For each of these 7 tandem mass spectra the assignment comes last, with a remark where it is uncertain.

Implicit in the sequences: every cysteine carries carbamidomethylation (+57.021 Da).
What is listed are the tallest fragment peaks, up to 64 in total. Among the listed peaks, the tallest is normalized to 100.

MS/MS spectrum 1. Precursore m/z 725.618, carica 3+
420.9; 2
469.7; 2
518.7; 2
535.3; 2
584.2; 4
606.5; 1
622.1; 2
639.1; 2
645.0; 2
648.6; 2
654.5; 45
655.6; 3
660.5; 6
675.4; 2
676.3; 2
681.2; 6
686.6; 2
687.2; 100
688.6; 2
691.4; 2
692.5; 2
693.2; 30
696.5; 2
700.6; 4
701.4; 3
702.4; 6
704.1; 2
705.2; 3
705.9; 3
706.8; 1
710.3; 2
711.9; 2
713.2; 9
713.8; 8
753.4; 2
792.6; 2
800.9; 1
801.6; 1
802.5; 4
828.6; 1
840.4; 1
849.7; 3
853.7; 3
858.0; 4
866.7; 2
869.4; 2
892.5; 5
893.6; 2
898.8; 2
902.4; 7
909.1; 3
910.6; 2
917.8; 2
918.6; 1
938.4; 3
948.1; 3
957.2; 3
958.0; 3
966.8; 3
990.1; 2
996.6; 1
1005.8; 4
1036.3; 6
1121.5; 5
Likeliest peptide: ELEAERS[Phospho]LMS[Phospho]S[Phospho]PEDLTK
How sure: 0.85
Other contenders: ELEAERS[Phospho]LMSS[Phospho]PEDLT[Phospho]K, 0.05
These differ only in where the modification sits.
Molecular formula: C80H138N21O41P3S
Identified fragments under the best match:
420.9; 2 = unassigned
469.7; 2 = unassigned
518.7; 2 = unassigned
535.3; 2 = unassigned
584.2; 4 = y9++
606.5; 1 = unassigned
622.1; 2 = unassigned
639.1; 2 = unassigned
645.0; 2 = unassigned
648.6; 2 = unassigned
654.5; 45 = unassigned
655.6; 3 = unassigned
660.5; 6 = unassigned
675.4; 2 = y11-H3PO4++
676.3; 2 = unassigned
681.2; 6 = unassigned
686.6; 2 = unassigned
687.2; 100 = unassigned
688.6; 2 = unassigned
691.4; 2 = unassigned
692.5; 2 = unassigned
693.2; 30 = precursor-H3PO4+++
696.5; 2 = unassigned
700.6; 4 = unassigned
701.4; 3 = unassigned
702.4; 6 = y6
704.1; 2 = unassigned
705.2; 3 = unassigned
705.9; 3 = unassigned
706.8; 1 = unassigned
710.3; 2 = unassigned
711.9; 2 = unassigned
713.2; 9 = unassigned
713.8; 8 = unassigned
753.4; 2 = unassigned
792.6; 2 = unassigned
800.9; 1 = unassigned
801.6; 1 = unassigned
802.5; 4 = y12++
828.6; 1 = unassigned
840.4; 1 = unassigned
849.7; 3 = unassigned
853.7; 3 = unassigned
858.0; 4 = unassigned
866.7; 2 = unassigned
869.4; 2 = y7
892.5; 5 = unassigned
893.6; 2 = unassigned
898.8; 2 = unassigned
902.4; 7 = y14++
909.1; 3 = unassigned
910.6; 2 = b8-H3PO4
917.8; 2 = unassigned
918.6; 1 = unassigned
938.4; 3 = y8-H3PO4
948.1; 3 = unassigned
957.2; 3 = unassigned
958.0; 3 = unassigned
966.8; 3 = unassigned
990.1; 2 = unassigned
996.6; 1 = unassigned
1005.8; 4 = unassigned
1036.3; 6 = y8
1121.5; 5 = unassigned

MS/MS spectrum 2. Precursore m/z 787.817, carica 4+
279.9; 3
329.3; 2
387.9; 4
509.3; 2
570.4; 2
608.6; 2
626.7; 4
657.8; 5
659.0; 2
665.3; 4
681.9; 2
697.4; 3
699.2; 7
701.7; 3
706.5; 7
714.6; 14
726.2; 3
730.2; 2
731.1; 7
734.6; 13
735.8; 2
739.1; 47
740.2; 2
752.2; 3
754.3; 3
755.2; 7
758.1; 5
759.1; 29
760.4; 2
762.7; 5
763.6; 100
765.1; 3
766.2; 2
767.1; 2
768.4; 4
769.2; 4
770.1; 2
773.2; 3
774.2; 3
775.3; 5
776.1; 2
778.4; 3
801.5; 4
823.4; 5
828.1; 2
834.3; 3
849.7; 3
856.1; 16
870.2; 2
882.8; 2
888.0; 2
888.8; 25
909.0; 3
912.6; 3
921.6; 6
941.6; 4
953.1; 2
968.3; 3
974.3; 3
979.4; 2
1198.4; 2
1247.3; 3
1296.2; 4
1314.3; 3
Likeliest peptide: LDS[Phospho]AVYKS[Phospho]DDS[Phospho]SDEGSLHIDTDTKPGR
How sure: 0.15
Other contenders: LDS[Phospho]AVYKS[Phospho]DDSS[Phospho]DEGSLHIDTDTKPGR, 0.10; LDS[Phospho]AVYKSDDS[Phospho]S[Phospho]DEGSLHIDTDTKPGR, 0.10; LDSAVYKS[Phospho]DDS[Phospho]S[Phospho]DEGSLHIDTDTKPGR, 0.05
These differ only in where the modification sits.
Identified fragments under the best match:
279.9; 3 = unassigned
329.3; 2 = y3
387.9; 4 = unassigned
509.3; 2 = unassigned
570.4; 2 = unassigned
608.6; 2 = unassigned
626.7; 4 = unassigned
657.8; 5 = unassigned
659.0; 2 = unassigned
665.3; 4 = unassigned
681.9; 2 = unassigned
697.4; 3 = unassigned
699.2; 7 = unassigned
701.7; 3 = unassigned
706.5; 7 = unassigned
714.6; 14 = unassigned
726.2; 3 = unassigned
730.2; 2 = unassigned
731.1; 7 = unassigned
734.6; 13 = unassigned
735.8; 2 = unassigned
739.1; 47 = unassigned
740.2; 2 = unassigned
752.2; 3 = unassigned
754.3; 3 = unassigned
755.2; 7 = unassigned
758.1; 5 = unassigned
759.1; 29 = unassigned
760.4; 2 = unassigned
762.7; 5 = unassigned
763.6; 100 = unassigned
765.1; 3 = unassigned
766.2; 2 = unassigned
767.1; 2 = unassigned
768.4; 4 = unassigned
769.2; 4 = unassigned
770.1; 2 = unassigned
773.2; 3 = unassigned
774.2; 3 = unassigned
775.3; 5 = unassigned
776.1; 2 = unassigned
778.4; 3 = unassigned
801.5; 4 = unassigned
823.4; 5 = unassigned
828.1; 2 = unassigned
834.3; 3 = unassigned
849.7; 3 = unassigned
856.1; 16 = unassigned
870.2; 2 = unassigned
882.8; 2 = unassigned
888.0; 2 = unassigned
888.8; 25 = y23-H2O+++
909.0; 3 = unassigned
912.6; 3 = unassigned
921.6; 6 = unassigned
941.6; 4 = unassigned
953.1; 2 = unassigned
968.3; 3 = unassigned
974.3; 3 = unassigned
979.4; 2 = unassigned
1198.4; 2 = unassigned
1247.3; 3 = b22-H3PO4++
1296.2; 4 = b22++
1314.3; 3 = unassigned

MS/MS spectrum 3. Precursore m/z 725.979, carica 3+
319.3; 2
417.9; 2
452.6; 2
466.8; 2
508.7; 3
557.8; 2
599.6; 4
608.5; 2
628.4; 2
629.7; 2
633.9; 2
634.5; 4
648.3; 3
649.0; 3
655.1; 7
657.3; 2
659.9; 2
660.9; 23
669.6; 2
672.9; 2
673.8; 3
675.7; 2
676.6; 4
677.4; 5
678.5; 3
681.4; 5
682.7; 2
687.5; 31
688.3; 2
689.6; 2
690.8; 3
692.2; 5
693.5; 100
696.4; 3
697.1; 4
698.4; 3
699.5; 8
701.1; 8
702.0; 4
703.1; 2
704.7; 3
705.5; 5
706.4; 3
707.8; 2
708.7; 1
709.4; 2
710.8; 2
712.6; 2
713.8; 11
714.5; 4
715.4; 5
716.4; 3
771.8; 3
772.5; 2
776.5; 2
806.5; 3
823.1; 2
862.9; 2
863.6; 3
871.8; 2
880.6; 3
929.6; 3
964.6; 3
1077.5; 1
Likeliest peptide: LS[Phospho]RS[Phospho]RTAS[Phospho]LTSAASIDGSR
How sure: 0.65
Other contenders: LS[Phospho]RSRT[Phospho]AS[Phospho]LTSAASIDGSR, 0.15; LSRS[Phospho]RT[Phospho]AS[Phospho]LTSAASIDGSR, 0.10
These differ only in where the modification sits.
Identified fragments under the best match:
319.3; 2 = unassigned
417.9; 2 = unassigned
452.6; 2 = unassigned
466.8; 2 = unassigned
508.7; 3 = unassigned
557.8; 2 = unassigned
599.6; 4 = unassigned
608.5; 2 = b10-H3PO4++
628.4; 2 = unassigned
629.7; 2 = unassigned
633.9; 2 = unassigned
634.5; 4 = unassigned
648.3; 3 = unassigned
649.0; 3 = unassigned
655.1; 7 = unassigned
657.3; 2 = unassigned
659.9; 2 = unassigned
660.9; 23 = unassigned
669.6; 2 = unassigned
672.9; 2 = unassigned
673.8; 3 = unassigned
675.7; 2 = unassigned
676.6; 4 = unassigned
677.4; 5 = unassigned
678.5; 3 = unassigned
681.4; 5 = unassigned
682.7; 2 = unassigned
687.5; 31 = b12-H3PO4++
688.3; 2 = unassigned
689.6; 2 = unassigned
690.8; 3 = unassigned
692.2; 5 = unassigned
693.5; 100 = precursor-H3PO4+++
696.4; 3 = unassigned
697.1; 4 = unassigned
698.4; 3 = unassigned
699.5; 8 = unassigned
701.1; 8 = b11++
702.0; 4 = unassigned
703.1; 2 = unassigned
704.7; 3 = unassigned
705.5; 5 = y7
706.4; 3 = y7 isotope
707.8; 2 = unassigned
708.7; 1 = unassigned
709.4; 2 = unassigned
710.8; 2 = unassigned
712.6; 2 = unassigned
713.8; 11 = unassigned
714.5; 4 = unassigned
715.4; 5 = unassigned
716.4; 3 = unassigned
771.8; 3 = b13++
772.5; 2 = unassigned
776.5; 2 = unassigned
806.5; 3 = unassigned
823.1; 2 = b15-H3PO4++
862.9; 2 = unassigned
863.6; 3 = unassigned
871.8; 2 = unassigned
880.6; 3 = b16-H3PO4++
929.6; 3 = b16++
964.6; 3 = y10
1077.5; 1 = unassigned

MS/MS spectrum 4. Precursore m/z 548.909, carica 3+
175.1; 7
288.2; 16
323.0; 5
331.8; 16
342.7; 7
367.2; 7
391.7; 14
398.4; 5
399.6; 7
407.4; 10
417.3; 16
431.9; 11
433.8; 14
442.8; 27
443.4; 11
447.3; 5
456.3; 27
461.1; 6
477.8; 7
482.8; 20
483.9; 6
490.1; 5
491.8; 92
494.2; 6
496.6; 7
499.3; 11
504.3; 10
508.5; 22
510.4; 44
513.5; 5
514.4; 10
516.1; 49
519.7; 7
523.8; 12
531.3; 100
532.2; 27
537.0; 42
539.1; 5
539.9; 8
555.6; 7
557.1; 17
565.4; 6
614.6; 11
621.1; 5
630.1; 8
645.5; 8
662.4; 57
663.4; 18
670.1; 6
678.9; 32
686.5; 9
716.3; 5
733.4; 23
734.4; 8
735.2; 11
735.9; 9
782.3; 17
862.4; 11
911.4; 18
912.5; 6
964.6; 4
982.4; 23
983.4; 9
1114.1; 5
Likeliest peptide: DTRS[Phospho]IEEAMNEIR via the M+1 peak
How sure: 0.70
Other contenders: DT[Phospho]RSIEEAMNEIR via the M+1 peak, 0.30
These differ only in where the modification sits.
Identified fragments under the best match:
175.1; 7 = y1
288.2; 16 = y2
323.0; 5 = unassigned
331.8; 16 = y5++
342.7; 7 = b6-H3PO4++
367.2; 7 = y6++
391.7; 14 = b6++
398.4; 5 = unassigned
399.6; 7 = unassigned
407.4; 10 = b7-H3PO4++
417.3; 16 = y3
431.9; 11 = y7++
433.8; 14 = unassigned
442.8; 27 = b8-H3PO4++
443.4; 11 = unassigned
447.3; 5 = b7-H2O++
456.3; 27 = b7++
461.1; 6 = unassigned
477.8; 7 = unassigned
482.8; 20 = b8-H2O++
483.9; 6 = unassigned
490.1; 5 = unassigned
491.8; 92 = b8++
494.2; 6 = unassigned
496.6; 7 = unassigned
499.3; 11 = unassigned
504.3; 10 = unassigned
508.5; 22 = b9-H3PO4++
510.4; 44 = y12+++
513.5; 5 = unassigned
514.4; 10 = y4-NH3
516.1; 49 = precursor-H3PO4+++
519.7; 7 = unassigned
523.8; 12 = unassigned
531.3; 100 = y4
532.2; 27 = y4 isotope
537.0; 42 = unassigned
539.1; 5 = unassigned
539.9; 8 = unassigned
555.6; 7 = unassigned
557.1; 17 = b9++
565.4; 6 = b10-H3PO4++
614.6; 11 = b10++
621.1; 5 = unassigned
630.1; 8 = b11-H3PO4++
645.5; 8 = unassigned
662.4; 57 = y5
663.4; 18 = y5 isotope
670.1; 6 = unassigned
678.9; 32 = b11++
686.5; 9 = b12-H3PO4++
716.3; 5 = unassigned
733.4; 23 = y6
734.4; 8 = y6 isotope
735.2; 11 = b12++
735.9; 9 = unassigned
782.3; 17 = b6
862.4; 11 = y7
911.4; 18 = b7
912.5; 6 = b7 isotope
964.6; 4 = unassigned
982.4; 23 = b8
983.4; 9 = b8 isotope
1114.1; 5 = unassigned

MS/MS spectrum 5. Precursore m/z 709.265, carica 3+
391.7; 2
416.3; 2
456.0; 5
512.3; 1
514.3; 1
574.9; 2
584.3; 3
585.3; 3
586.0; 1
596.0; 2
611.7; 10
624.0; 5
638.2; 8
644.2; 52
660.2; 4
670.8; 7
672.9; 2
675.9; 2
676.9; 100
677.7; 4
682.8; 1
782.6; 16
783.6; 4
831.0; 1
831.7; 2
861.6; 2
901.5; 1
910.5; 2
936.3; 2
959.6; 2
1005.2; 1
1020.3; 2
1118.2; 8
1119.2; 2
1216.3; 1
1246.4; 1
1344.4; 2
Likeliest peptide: HAS[Phospho]S[Phospho]S[Phospho]PES[Phospho]LKPTPAPGSR
How sure: 0.90
Other contenders: none found
Molecular formula: C76H128N24O39P4
Identified fragments:
391.7; 2 = unassigned
416.3; 2 = unassigned
456.0; 5 = y9++
512.3; 1 = unassigned
514.3; 1 = unassigned
574.9; 2 = unassigned
584.3; 3 = y6
585.3; 3 = unassigned
586.0; 1 = unassigned
596.0; 2 = unassigned
611.7; 10 = y12-H3PO4++
624.0; 5 = b10-H3PO4++
638.2; 8 = unassigned
644.2; 52 = unassigned
660.2; 4 = unassigned
670.8; 7 = unassigned
672.9; 2 = unassigned
675.9; 2 = unassigned
676.9; 100 = precursor-H3PO4+++
677.7; 4 = unassigned
682.8; 1 = unassigned
782.6; 16 = y8
783.6; 4 = y8 isotope
831.0; 1 = unassigned
831.7; 2 = unassigned
861.6; 2 = unassigned
901.5; 1 = unassigned
910.5; 2 = unassigned
936.3; 2 = b7
959.6; 2 = unassigned
1005.2; 1 = unassigned
1020.3; 2 = unassigned
1118.2; 8 = b9-H3PO4
1119.2; 2 = b9-H3PO4 isotope
1216.3; 1 = b9
1246.4; 1 = b10-H3PO4
1344.4; 2 = b10

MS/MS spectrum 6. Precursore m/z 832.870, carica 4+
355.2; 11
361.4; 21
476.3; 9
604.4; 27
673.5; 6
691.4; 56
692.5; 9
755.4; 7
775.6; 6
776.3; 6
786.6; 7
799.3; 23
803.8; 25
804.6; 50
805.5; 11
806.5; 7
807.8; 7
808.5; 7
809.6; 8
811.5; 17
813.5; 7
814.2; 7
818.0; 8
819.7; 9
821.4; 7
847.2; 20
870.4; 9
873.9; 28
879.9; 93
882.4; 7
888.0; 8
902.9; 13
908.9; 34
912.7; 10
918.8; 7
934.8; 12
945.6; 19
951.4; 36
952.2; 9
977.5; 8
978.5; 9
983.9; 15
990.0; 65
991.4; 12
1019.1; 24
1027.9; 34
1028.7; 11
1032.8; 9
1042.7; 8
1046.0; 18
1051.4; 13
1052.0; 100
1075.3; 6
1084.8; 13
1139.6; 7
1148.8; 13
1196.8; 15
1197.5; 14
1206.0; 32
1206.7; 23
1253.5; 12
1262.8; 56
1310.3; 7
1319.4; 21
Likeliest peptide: ELQKKEEENVDS[Phospho]DDEGELQDLLSQDWR via the M+1 peak
How sure: 0.99
Other contenders: none found
Molecular formula: C135H212N37O59P
Identified fragments:
355.2; 11 = unassigned
361.4; 21 = y2
476.3; 9 = y3
604.4; 27 = y4
673.5; 6 = y5-H2O
691.4; 56 = y5
692.5; 9 = y5 isotope
755.4; 7 = b12++
775.6; 6 = unassigned
776.3; 6 = unassigned
786.6; 7 = unassigned
799.3; 23 = unassigned
803.8; 25 = unassigned
804.6; 50 = y6
805.5; 11 = y6 isotope
806.5; 7 = unassigned
807.8; 7 = unassigned
808.5; 7 = precursor-H3PO4++++
809.6; 8 = unassigned
811.5; 17 = unassigned
813.5; 7 = unassigned
814.2; 7 = unassigned
818.0; 8 = unassigned
819.7; 9 = unassigned
821.4; 7 = b14-H3PO4++
847.2; 20 = unassigned
870.4; 9 = b14++
873.9; 28 = unassigned
879.9; 93 = b22+++
882.4; 7 = unassigned
888.0; 8 = unassigned
902.9; 13 = unassigned
908.9; 34 = b23+++
912.7; 10 = unassigned
918.8; 7 = unassigned
934.8; 12 = b15++
945.6; 19 = unassigned
951.4; 36 = unassigned
952.2; 9 = unassigned
977.5; 8 = unassigned
978.5; 9 = unassigned
983.9; 15 = unassigned
990.0; 65 = b25+++
991.4; 12 = unassigned
1019.1; 24 = b17-H2O++
1027.9; 34 = b17++
1028.7; 11 = unassigned
1032.8; 9 = y8
1042.7; 8 = unassigned
1046.0; 18 = unassigned
1051.4; 13 = y17++
1052.0; 100 = unassigned
1075.3; 6 = unassigned
1084.8; 13 = b18++
1139.6; 7 = b19-H2O++
1148.8; 13 = b19++ or y19-H2O++
1196.8; 15 = unassigned
1197.5; 14 = unassigned
1206.0; 32 = b20++
1206.7; 23 = unassigned
1253.5; 12 = unassigned
1262.8; 56 = b21++
1310.3; 7 = b22-H2O++
1319.4; 21 = b22++

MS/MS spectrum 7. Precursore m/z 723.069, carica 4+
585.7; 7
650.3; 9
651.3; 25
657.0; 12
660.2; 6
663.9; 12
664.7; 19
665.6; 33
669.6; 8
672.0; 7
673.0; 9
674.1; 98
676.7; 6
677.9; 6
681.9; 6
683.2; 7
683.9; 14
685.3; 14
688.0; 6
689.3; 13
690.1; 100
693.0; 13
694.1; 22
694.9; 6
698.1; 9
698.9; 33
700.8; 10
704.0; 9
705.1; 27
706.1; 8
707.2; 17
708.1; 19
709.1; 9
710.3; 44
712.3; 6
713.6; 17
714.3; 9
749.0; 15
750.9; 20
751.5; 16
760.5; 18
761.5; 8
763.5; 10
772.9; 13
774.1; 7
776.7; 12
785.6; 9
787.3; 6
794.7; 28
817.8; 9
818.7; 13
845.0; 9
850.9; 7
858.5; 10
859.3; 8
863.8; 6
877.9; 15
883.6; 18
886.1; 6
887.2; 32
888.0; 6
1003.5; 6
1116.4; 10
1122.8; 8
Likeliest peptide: SS[Phospho]PHSTYYIGQSSSGGSIHSNLEQER via the M+1 peak
How sure: 0.45
Other contenders: S[Phospho]SPHSTYYIGQSSSGGSIHSNLEQER via the M+1 peak, 0.15; SSPHS[Phospho]TYYIGQSSSGGSIHSNLEQER via the M+1 peak, 0.10; SSPHSTY[Phospho]YIGQSSSGGSIHSNLEQER via the M+1 peak, 0.10
These differ only in where the modification sits.
Identified fragments under the best match:
585.7; 7 = unassigned
650.3; 9 = unassigned
651.3; 25 = b11++
657.0; 12 = unassigned
660.2; 6 = unassigned
663.9; 12 = unassigned
664.7; 19 = unassigned
665.6; 33 = unassigned
669.6; 8 = unassigned
672.0; 7 = unassigned
673.0; 9 = unassigned
674.1; 98 = y5
676.7; 6 = unassigned
677.9; 6 = unassigned
681.9; 6 = unassigned
683.2; 7 = unassigned
683.9; 14 = unassigned
685.3; 14 = unassigned
688.0; 6 = unassigned
689.3; 13 = b13-H3PO4++
690.1; 100 = unassigned
693.0; 13 = unassigned
694.1; 22 = unassigned
694.9; 6 = unassigned
698.1; 9 = unassigned
698.9; 33 = unassigned
700.8; 10 = unassigned
704.0; 9 = unassigned
705.1; 27 = unassigned
706.1; 8 = unassigned
707.2; 17 = y13++
708.1; 19 = unassigned
709.1; 9 = unassigned
710.3; 44 = unassigned
712.3; 6 = unassigned
713.6; 17 = unassigned
714.3; 9 = unassigned
749.0; 15 = unassigned
750.9; 20 = y14++
751.5; 16 = unassigned
760.5; 18 = unassigned
761.5; 8 = unassigned
763.5; 10 = unassigned
772.9; 13 = unassigned
774.1; 7 = unassigned
776.7; 12 = unassigned
785.6; 9 = unassigned
787.3; 6 = unassigned
794.7; 28 = y15++
817.8; 9 = unassigned
818.7; 13 = unassigned
845.0; 9 = unassigned
850.9; 7 = unassigned
858.5; 10 = y16++ or y7-NH3
859.3; 8 = unassigned
863.8; 6 = unassigned
877.9; 15 = unassigned
883.6; 18 = unassigned
886.1; 6 = unassigned
887.2; 32 = y17++
888.0; 6 = unassigned
1003.5; 6 = b8
1116.4; 10 = b9
1122.8; 8 = unassigned

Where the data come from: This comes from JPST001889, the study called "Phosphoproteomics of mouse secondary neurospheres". Source species: Mus musculus. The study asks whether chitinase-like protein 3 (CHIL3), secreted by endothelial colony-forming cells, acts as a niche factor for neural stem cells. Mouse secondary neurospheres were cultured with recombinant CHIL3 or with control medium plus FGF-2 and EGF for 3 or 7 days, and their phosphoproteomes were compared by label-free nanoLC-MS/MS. Proteins were digested with trypsin. Tandem mass spectra were obtained on LTQ Orbitrap. Expect fragment mass errors of up to 0.5 m/z.